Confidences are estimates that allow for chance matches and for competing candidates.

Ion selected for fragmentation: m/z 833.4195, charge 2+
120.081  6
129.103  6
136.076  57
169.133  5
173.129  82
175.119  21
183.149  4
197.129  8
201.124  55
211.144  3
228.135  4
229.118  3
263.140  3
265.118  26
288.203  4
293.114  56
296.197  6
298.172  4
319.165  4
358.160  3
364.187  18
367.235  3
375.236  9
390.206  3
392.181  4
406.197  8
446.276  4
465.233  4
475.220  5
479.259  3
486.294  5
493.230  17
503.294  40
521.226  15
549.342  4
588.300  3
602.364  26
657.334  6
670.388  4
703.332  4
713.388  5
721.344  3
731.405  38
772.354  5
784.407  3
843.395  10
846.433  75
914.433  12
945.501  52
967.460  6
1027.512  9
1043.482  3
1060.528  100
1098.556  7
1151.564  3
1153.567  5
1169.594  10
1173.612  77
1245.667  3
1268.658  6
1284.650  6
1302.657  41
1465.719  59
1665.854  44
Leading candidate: TVYELDVDEVGASLR
Posterior probability: 0.99
Modified residues: none | Chemical formula: C72H116N18O27 | Precursor error: -0.8 ppm | Explained intensity: 82% | Bond coverage: 13 of 14 | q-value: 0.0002 | Protein: Single-stranded DNA-binding protein (ssb2, A0ABY3Z4A6) | Species: Streptomyces rimosus | Neutral mass: 1664.824 Da
Ion assignments: Y immonium 136.076, a2 173.129, y1 175.119, b2 201.124, VGA internal 228.135, LD internal 229.118, VY internal 263.140, YE-CO internal 265.118, y2 288.203, YE internal 293.114, ELD internal 358.160, b3 364.187, y3 375.236, VYE internal 392.181, YEL internal 406.197, y4 446.276, a4 465.233, b4-H2O 475.220, b4 493.230, y5 503.294, YELD internal 521.226, b5-H2O 588.300, y6 602.364, b6-H2O 703.332, y7-H2O 713.388, b6 721.344, y7 731.405, y8 846.433, y9 945.501, y10 1060.528, y11 1173.612, y12-H2O 1284.650, y12 1302.657, y13 1465.719

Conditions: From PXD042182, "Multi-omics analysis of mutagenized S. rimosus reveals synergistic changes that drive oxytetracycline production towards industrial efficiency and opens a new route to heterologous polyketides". Species of origin: Streptomyces rimosus subsp. rimosus. The sample: material: cells. The sample was digested using trypsin. The mass spectrometer was Q Exactive HF. These are deconvoluted peaks, so an ion of higher charge, the precursor included, can appear at its 1+ m/z.